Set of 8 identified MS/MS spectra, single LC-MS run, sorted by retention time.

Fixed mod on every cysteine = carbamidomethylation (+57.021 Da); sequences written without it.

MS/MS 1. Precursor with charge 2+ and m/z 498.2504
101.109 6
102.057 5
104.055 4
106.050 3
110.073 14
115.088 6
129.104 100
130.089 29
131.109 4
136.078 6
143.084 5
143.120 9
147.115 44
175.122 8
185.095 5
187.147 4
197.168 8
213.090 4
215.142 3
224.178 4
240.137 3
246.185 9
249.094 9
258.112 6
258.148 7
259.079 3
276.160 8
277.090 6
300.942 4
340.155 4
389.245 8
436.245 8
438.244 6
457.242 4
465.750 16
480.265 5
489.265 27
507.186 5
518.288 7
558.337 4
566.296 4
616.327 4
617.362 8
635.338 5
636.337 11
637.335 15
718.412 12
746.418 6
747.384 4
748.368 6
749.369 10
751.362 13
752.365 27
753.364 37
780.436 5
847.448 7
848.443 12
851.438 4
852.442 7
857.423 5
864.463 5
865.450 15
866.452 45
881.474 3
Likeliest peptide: M[Oxidation]ETVELEK selected as M+1, 99%
Backbone bonds with an ion: 7 of 7
Matched peaks: {"147.115": "y1", "276.160": "y2", "389.245": "y3", "518.288": "y4", "617.362": "y5", "718.412": "y6", "847.448": "y7", "277.090": "b2", "129.104": "y1-H2O", "130.089": "y1-NH3", "258.148": "y2-H2O", "213.090": "b2-CH4SO", "259.079": "b2-H2O", "249.094": "a2", "465.750": "parent-CH4SO²⁺", "101.109": "imm. K", "102.057": "imm. E", "104.055": "imm. M"}

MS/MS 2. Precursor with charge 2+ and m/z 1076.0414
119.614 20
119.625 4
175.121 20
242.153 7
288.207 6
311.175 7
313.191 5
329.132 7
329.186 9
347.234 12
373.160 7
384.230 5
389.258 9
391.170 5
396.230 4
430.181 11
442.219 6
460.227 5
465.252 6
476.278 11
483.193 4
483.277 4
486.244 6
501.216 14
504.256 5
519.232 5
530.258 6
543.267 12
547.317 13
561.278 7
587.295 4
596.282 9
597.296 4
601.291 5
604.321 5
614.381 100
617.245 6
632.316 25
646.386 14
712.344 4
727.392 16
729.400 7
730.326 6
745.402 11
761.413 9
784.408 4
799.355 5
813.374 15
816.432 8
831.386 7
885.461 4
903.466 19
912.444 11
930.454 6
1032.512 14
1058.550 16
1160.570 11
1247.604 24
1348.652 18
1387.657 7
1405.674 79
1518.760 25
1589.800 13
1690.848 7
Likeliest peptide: GALSMTAIGTSQESSDPQTIR selected as M+1, 99%
Backbone bonds with an ion: 16 of 20
Matched peaks: {"175.121": "y1", "288.207": "y2", "389.258": "y3", "729.400": "y6", "816.432": "y7", "1032.512": "y9", "1160.570": "y10", "1348.652": "y12", "1405.674": "y13", "1518.760": "y14", "1589.800": "y15", "1690.848": "y16", "242.153": "b3", "329.186": "b4", "460.227": "b5", "561.278": "b6", "632.316": "b7", "745.402": "b8", "903.466": "b10", "1247.604": "b13", "1387.657": "y13-H2O", "311.175": "b4-H2O", "442.219": "b5-H2O", "543.267": "b6-H2O", "727.392": "b8-H2O", "784.408": "b9-H2O", "885.461": "b10-H2O", "604.321": "a7", "391.170": "internal SMTA"}

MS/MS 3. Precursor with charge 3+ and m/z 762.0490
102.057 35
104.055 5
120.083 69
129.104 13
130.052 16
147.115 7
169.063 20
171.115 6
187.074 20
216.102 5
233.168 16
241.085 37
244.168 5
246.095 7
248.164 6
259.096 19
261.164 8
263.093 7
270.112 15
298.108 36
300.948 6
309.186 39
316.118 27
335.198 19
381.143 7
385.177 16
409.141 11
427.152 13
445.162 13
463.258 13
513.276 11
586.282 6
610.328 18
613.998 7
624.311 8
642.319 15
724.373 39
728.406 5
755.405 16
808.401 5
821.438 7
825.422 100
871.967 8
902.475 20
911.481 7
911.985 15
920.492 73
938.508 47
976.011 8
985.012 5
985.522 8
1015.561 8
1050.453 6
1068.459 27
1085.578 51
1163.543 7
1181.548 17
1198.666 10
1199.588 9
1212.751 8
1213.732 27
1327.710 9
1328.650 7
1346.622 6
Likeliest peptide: EGEEPTADKEIFITNFQSTK, 99%
Backbone bonds with an ion: 17 of 19
Matched peaks: {"147.115": "y1", "248.164": "y2", "335.198": "y3", "463.258": "y4", "610.328": "y5", "724.373": "y6", "825.422": "y7", "938.508": "y8", "1085.578": "y9", "1198.666": "y10", "1327.710": "y11", "728.406": "y12²⁺", "821.438": "y14²⁺", "871.967": "y15²⁺", "920.492": "y16²⁺", "985.012": "y17²⁺", "187.074": "b2", "316.118": "b3", "445.162": "b4", "1346.622": "b12", "129.104": "y1-H2O", "808.401": "y7-NH3", "911.481": "y16-H2O²⁺", "911.985": "y16-NH3²⁺", "976.011": "y17-H2O²⁺", "169.063": "b2-H2O", "298.108": "b3-H2O", "427.152": "b4-H2O", "1068.459": "b10-H2O", "1181.548": "b11-H2O", "102.057": "a1", "216.102": "internal TN", "233.168": "internal IF-CO", "241.085": "internal EE-H2O", "259.096": "internal EE", "261.164": "internal IF", "385.177": "internal PTAD", "513.276": "internal PTADK", "642.319": "internal PTADKE", "120.083": "imm. F", "985.522": "y17²⁺ isotope"}

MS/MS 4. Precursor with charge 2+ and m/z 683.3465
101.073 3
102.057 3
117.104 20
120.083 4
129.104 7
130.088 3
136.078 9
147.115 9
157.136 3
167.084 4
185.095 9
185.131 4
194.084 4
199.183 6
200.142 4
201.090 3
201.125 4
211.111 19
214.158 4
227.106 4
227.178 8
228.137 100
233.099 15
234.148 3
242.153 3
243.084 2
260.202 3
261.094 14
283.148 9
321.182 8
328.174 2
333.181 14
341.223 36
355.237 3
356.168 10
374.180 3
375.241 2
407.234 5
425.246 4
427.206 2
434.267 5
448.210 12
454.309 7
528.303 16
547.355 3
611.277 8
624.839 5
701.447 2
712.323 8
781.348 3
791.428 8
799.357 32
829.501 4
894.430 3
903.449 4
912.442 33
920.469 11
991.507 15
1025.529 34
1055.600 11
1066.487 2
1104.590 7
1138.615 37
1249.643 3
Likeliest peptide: EMLAEDELLSSK selected as M+1, 99%
Backbone bonds with an ion: 9 of 11
Matched peaks: {"147.115": "y1", "234.148": "y2", "321.182": "y3", "434.267": "y4", "547.355": "y5", "791.428": "y7", "920.469": "y8", "991.507": "y9", "1104.590": "y10", "261.094": "b2", "374.180": "b3", "129.104": "y1-H2O", "130.088": "y1-NH3", "903.449": "y8-NH3", "243.084": "b2-H2O", "356.168": "b3-H2O", "427.206": "b4-H2O", "102.057": "a1", "233.099": "a2"}

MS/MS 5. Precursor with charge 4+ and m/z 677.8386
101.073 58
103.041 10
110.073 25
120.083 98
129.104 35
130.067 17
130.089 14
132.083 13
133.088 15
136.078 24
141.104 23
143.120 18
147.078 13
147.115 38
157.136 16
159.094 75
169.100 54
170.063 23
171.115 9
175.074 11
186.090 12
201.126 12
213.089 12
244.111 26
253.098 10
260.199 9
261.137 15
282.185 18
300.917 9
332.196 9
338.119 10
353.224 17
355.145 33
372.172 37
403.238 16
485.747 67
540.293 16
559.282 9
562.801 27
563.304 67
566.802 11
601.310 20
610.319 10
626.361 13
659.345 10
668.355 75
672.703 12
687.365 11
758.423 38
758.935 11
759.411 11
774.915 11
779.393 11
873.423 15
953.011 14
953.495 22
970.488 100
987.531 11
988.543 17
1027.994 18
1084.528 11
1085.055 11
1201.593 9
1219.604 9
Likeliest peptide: WGQPAIAITDHGGAQSFPDAFHAGQK selected as M+1, 85% or another sequence or form, 15%
Backbone bonds with an ion: 11 of 25
Matched peaks: {"147.115": "y1", "332.196": "y3", "403.238": "y4", "540.293": "y5", "687.365": "y6", "873.423": "y8", "970.488": "y9", "485.747": "y9²⁺", "559.282": "y10²⁺", "1027.994": "y20²⁺", "779.393": "y23³⁺", "244.111": "b2", "372.172": "b3", "1084.528": "b21²⁺", "129.104": "y1-H2O", "130.089": "y1-NH3", "355.145": "b3-NH3", "141.104": "internal PA-CO", "169.100": "internal PA", "186.090": "internal GQ", "213.089": "internal PD", "253.098": "internal DH", "282.185": "internal PAI", "353.224": "internal PAIA", "101.073": "imm. Q", "110.073": "imm. H", "120.083": "imm. F", "159.094": "imm. W"}

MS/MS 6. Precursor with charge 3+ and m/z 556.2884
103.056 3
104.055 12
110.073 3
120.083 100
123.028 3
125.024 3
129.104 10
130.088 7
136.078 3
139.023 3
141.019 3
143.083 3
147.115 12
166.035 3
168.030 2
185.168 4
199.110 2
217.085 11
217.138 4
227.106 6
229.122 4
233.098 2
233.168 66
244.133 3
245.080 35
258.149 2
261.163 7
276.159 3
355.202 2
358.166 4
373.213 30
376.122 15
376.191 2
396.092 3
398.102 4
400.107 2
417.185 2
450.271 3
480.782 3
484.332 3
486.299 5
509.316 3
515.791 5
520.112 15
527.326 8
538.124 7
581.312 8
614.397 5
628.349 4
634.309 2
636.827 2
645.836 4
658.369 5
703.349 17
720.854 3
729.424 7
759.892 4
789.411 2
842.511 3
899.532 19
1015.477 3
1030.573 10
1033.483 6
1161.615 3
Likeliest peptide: FIDEMMGLDKLPEK selected as M+1, 99%
Backbone bonds with an ion: 13 of 13
Matched peaks: {"147.115": "y1", "276.159": "y2", "373.213": "y3", "486.299": "y4", "614.397": "y5", "729.424": "y6", "842.511": "y7", "899.532": "y8", "450.271": "y8²⁺", "1030.573": "y9", "515.791": "y9²⁺", "1161.615": "y10", "581.312": "y10²⁺", "645.836": "y11²⁺", "703.349": "y12²⁺", "759.892": "y13²⁺", "261.163": "b2", "376.191": "b3", "129.104": "y1-H2O", "130.088": "y1-NH3", "258.149": "y2-H2O", "355.202": "y3-H2O", "636.827": "y11-H2O²⁺", "233.168": "a2", "199.110": "internal PE-CO", "217.085": "internal DE-CO", "227.106": "internal PE", "229.122": "internal ID", "244.133": "internal DK", "245.080": "internal DE", "358.166": "internal IDE", "376.122": "internal DEM", "417.185": "internal MGLD", "104.055": "imm. M", "120.083": "imm. F"}

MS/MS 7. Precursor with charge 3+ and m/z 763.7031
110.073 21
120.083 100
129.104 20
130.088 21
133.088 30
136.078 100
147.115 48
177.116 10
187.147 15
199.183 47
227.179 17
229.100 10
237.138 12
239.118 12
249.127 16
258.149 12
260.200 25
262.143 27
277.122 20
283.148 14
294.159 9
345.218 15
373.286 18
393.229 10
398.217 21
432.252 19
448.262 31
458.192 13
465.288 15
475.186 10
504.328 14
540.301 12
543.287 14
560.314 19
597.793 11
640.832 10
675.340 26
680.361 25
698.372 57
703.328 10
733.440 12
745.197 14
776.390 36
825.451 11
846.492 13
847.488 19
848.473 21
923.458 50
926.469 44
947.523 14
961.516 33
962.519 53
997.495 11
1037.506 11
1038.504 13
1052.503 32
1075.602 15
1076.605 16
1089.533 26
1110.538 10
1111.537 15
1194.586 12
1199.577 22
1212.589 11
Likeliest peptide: VHGVFSAPMYFEFTDQGIDK selected as M+1, 99%
Backbone bonds with an ion: 16 of 19
Matched peaks: {"147.115": "y1", "262.143": "y2", "432.252": "y4", "560.314": "y5", "675.340": "y6", "776.390": "y7", "923.458": "y8", "1052.503": "y9", "1199.577": "y10", "237.138": "b2", "294.159": "b3", "393.229": "b4", "540.301": "b5", "698.372": "b7", "398.217": "b8²⁺", "926.469": "b9", "1089.533": "b10", "129.104": "y1-H2O", "130.088": "y1-NH3", "543.287": "y5-NH3", "680.361": "b7-H2O", "249.127": "internal FT", "277.122": "internal FE", "110.073": "imm. H", "120.083": "imm. F", "136.078": "imm. Y"}

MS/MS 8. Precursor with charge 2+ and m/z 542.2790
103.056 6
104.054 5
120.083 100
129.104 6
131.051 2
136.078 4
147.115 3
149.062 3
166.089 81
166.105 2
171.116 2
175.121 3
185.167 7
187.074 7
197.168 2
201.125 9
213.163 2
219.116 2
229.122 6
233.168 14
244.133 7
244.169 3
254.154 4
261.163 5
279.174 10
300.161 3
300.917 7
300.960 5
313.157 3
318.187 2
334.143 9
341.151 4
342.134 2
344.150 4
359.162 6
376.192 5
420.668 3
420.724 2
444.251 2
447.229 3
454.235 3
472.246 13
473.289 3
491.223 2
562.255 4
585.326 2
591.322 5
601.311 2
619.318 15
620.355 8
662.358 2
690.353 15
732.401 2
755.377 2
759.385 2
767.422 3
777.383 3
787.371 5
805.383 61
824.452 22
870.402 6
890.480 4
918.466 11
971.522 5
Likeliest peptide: KDDLFADLF, 99%
Backbone bonds with an ion: 7 of 8
Matched peaks: {"166.089": "y1", "279.174": "y2", "244.133": "b2", "359.162": "b3", "472.246": "b4", "619.318": "b5", "690.353": "b6", "805.383": "b7", "918.466": "b8", "261.163": "y2-H2O", "376.192": "y3-H2O", "447.229": "y4-H2O", "341.151": "b3-H2O", "342.134": "b3-NH3", "454.235": "b4-H2O", "601.311": "b5-H2O", "787.371": "b7-H2O", "444.251": "a4", "591.322": "a5", "662.358": "a6", "890.480": "a8", "187.074": "internal AD", "201.125": "internal DL-CO", "219.116": "internal FA", "229.122": "internal DL", "300.161": "internal ADL", "334.143": "internal FAD", "344.150": "internal DDL", "491.223": "internal DDLF", "120.083": "imm. F"}

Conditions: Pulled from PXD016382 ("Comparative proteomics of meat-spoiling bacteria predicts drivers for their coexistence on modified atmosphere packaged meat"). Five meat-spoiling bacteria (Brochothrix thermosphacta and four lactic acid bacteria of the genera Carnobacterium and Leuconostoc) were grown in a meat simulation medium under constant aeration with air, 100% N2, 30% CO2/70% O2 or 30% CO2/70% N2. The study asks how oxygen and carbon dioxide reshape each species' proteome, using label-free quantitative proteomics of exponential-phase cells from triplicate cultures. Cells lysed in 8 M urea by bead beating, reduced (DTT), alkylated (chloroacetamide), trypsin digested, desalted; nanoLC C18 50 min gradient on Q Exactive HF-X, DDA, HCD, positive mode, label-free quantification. The proteins had been digested by trypsin. Run on Q Exactive HF-X, fragmented with HCD.